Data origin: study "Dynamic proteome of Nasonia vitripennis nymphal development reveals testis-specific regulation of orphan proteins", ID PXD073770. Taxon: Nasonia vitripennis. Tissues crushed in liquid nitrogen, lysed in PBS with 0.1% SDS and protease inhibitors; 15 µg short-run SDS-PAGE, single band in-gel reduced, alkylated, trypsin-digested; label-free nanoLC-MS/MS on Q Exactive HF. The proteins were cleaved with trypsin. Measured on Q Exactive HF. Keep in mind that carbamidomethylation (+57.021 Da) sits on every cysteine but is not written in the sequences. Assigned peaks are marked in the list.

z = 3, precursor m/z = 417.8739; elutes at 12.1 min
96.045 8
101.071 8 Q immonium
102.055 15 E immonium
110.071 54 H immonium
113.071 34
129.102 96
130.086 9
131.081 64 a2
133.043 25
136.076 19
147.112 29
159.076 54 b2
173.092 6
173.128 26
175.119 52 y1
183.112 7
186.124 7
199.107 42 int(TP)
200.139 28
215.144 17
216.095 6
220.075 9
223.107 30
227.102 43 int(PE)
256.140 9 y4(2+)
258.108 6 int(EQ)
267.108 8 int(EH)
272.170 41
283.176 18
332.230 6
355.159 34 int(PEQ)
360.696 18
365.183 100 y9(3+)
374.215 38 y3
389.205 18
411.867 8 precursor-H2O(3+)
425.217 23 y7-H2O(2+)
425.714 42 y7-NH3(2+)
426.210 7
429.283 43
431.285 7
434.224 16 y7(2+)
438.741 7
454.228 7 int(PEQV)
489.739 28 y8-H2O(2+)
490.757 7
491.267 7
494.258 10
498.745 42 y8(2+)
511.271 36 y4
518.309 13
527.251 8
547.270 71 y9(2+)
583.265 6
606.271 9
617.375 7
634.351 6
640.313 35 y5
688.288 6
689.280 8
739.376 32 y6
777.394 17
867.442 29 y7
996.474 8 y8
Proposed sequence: GTPEQVEHAQR (prob. 0.99)
Modified residues: none
Molecular formula: C51H82N18O19
Monoisotopic mass: 1250.6004 Da
Precursor error: -0.4 ppm
Matched intensity: 59%
Backbone bonds with an ion: 8 of 10
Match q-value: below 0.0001